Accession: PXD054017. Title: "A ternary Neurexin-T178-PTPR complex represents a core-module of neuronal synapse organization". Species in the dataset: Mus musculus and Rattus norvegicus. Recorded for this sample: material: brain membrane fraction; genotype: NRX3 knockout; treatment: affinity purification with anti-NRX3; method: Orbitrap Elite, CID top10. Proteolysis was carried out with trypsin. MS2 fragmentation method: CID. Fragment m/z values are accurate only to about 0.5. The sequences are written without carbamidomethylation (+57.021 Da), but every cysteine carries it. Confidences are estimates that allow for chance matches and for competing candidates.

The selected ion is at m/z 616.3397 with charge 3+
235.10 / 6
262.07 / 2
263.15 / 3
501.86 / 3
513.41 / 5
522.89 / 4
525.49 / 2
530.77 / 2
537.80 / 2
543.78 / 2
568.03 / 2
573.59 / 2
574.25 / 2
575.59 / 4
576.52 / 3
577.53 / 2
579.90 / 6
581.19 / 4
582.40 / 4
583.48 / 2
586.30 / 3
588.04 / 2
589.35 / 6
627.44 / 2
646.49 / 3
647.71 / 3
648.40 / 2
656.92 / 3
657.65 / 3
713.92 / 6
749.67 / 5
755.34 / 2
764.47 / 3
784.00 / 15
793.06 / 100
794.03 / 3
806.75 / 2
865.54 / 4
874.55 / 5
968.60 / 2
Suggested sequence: VYGTIKPAFN(deam)QNPVVAK, 80%; else VYGTIKPAFNQ(deam)NPVVAK, 5%; else something unlisted, 15%
Fragment ions for the first candidate:
| m/z | ion |
|---|---|
| 235.10 | a2 |
| 263.15 | b2 |
| 513.41 | y5 |
| 627.44 | y6 |
| 657.65 | y12(2+) |
| 713.92 | y13(2+) |
| 755.34 | y7 |
| 764.47 | y14(2+) |
| 784.00 | y15-H2O(2+) |
| 793.06 | y15(2+) |
| 874.55 | y16(2+) |